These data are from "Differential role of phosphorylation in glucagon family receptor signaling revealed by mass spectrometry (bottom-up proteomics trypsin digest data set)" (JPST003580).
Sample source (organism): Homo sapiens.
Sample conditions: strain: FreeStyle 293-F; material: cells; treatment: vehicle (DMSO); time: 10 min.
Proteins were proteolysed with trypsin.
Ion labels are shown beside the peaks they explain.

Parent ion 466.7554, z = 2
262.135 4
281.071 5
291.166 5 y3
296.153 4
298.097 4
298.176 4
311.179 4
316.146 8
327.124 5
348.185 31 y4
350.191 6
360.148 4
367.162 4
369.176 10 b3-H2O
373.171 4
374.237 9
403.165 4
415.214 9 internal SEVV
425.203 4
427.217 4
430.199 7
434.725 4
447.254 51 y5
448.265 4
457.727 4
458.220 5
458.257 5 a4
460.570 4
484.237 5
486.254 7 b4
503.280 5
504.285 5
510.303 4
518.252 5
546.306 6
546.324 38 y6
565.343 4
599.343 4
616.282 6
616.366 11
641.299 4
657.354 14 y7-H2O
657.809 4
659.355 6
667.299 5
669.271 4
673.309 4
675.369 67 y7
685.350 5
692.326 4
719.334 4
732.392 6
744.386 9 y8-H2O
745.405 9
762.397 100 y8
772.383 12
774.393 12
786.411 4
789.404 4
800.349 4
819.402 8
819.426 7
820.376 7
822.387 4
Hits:
1. [+57.0215]-LSEVVGSGK [more likely than not, 75%]
2. another sequence or form [less likely, 25%]